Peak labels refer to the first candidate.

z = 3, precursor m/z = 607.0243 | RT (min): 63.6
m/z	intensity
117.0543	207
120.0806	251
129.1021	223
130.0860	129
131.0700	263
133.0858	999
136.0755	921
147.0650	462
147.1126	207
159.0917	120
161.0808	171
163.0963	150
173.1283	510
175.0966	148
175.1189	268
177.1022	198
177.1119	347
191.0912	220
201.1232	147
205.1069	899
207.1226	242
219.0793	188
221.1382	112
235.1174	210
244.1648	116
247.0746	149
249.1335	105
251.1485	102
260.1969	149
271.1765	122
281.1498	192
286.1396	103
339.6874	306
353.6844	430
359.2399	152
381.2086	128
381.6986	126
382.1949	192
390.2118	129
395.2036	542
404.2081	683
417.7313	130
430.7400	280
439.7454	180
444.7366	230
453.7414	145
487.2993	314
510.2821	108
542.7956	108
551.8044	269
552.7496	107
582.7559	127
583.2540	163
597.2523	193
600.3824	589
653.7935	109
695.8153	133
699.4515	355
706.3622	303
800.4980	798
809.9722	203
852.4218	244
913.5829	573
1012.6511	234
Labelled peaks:
mz,ion
175.1189,y1
359.2399,y3
487.2993,y4
600.3824,y5
699.4515,y6
800.4980,y7
913.5829,y8
1012.6511,y9
809.9722,y14++
201.1232,b2
706.3622,b6
353.6844,b6++
404.2081,b7++
453.7414,b8++
510.2821,b9++
271.1765,y2-NH3
395.2036,b7-H2O++
444.7366,b8-H2O++
551.8044,b10-H2O++
173.1283,a2
207.1226,internal PH-CO
235.1174,internal PH
Match: SLDRPHTVLTVIQAIR
How sure: 99%
Explained intensity: 43%
Bonds covered: 10 of 15
Organism: Homo sapiens
Precursor neutral mass: 1818.051 Da

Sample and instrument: Material from Homo sapiens was analysed. Recorded for this sample: clinical group: histologically normal; time: adult; material: B cells; extract: basic reversed-phase peptide fractionation; method: basic reversed-phase fractionation, LTQ Orbitrap Elite; fraction: 05. Fragmentation type: HCD.